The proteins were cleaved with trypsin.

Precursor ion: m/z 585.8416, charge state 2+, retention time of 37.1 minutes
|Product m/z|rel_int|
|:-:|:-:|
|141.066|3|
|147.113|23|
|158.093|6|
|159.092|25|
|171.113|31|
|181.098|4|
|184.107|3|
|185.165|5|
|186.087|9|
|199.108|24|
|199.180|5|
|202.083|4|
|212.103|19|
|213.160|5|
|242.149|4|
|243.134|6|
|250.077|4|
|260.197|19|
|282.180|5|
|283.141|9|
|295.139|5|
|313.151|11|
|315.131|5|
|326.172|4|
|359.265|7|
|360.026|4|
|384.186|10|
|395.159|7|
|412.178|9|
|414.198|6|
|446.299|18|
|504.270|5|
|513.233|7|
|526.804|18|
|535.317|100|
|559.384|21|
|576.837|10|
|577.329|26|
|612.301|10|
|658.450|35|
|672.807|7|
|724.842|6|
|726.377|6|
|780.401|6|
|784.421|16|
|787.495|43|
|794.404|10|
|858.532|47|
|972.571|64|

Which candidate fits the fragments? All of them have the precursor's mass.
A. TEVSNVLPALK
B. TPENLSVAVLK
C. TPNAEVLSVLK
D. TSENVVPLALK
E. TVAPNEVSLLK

C; TPNAEVLSVLK.

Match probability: 99%
What each peak is: y1 = 147.113; int(NA-28) = 158.093; a2 = 171.113; b2-18 = 181.098; int(PN-28) = 184.107; int(VL-28) = 185.165; int(NA) = 186.087; b2 = 199.108; int(PN) = 212.103; int(VL) = 213.160; y2 = 260.197; int(PNA) = 283.141; b3-18 = 295.139; b3 = 313.151; int(NAE) = 315.131; y3 = 359.265; b4 = 384.186; int(NAEV) = 414.198; y4 = 446.299; b5 = 513.233; y10-17^2 = 526.804; y10^2 = 535.317; y5 = 559.384; p-18^2 = 576.837; p-17^2 = 577.329; b6 = 612.301; y6 = 658.450; y7 = 787.495; b8-18 = 794.404; y8 = 858.532; y9 = 972.571